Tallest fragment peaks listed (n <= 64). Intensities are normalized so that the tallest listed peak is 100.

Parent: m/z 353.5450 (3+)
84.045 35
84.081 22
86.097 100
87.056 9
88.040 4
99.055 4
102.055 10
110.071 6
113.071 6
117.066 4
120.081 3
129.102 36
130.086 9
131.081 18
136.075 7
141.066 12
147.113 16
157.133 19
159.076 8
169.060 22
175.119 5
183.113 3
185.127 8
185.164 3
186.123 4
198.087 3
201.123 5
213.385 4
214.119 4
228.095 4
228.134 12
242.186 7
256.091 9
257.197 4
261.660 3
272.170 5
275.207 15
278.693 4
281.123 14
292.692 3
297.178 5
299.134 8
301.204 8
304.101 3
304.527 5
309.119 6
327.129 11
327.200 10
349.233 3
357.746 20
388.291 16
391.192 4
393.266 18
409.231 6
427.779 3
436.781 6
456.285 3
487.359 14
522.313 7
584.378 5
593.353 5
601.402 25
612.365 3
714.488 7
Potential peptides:
1. EGSALNVIKK, near certain, 99%
Modifications: none
Mass error: +0.0 ppm
Bond coverage: 8 of 9
Source protein: Aconitate hydratase A (V1I91_20500, A0ABU7J106)
Residues whose order the peaks leave open: E1-G2
Marked peaks: 84.045 is E-H2O immonium, 84.081 is K-NH3 immonium, 86.097 is L/I immonium, 87.056 is N immonium, 102.055 is a1+, 129.102 is y1-H2O+, 130.086 is y1-NH3+, 147.113 is y1+, 157.133 is int. AL-CO, 159.076 is a2+, 169.060 is b2-H2O+, 185.127 is int. AL, 186.123 is int. NV-CO, 214.119 is int. NV, 228.134 is int. LN, 242.186 is int. IK, 256.091 is b3-H2O+, 257.197 is y2-H2O+, 275.207 is y2+, 292.692 is y5-NH3++, 301.204 is y5++, 327.129 is b4-H2O+, 327.200 is int. LNV, 349.233 is y6-NH3++, 357.746 is y6++, 388.291 is y3+, 393.266 is y7++, 427.779 is y8-H2O++, 436.781 is y8++, 456.285 is y9-H2O++, 487.359 is y4+, 584.378 is y5-NH3+, 601.402 is y5+, 714.488 is y6+

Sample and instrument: Organism of origin: Maribacter sp. MAR_2009_72. Sample conditions: strain: MAR_2009_72 (DSM 29384); material: cells; medium: HaHa_100V with 0.3 g/L casamino acids; treatment: galactose; dose: 2 g/L; time: harvest at OD600 0.25. Proteolysis: trypsin. The spectra come from Q Exactive HF, and fragmentation was by HCD.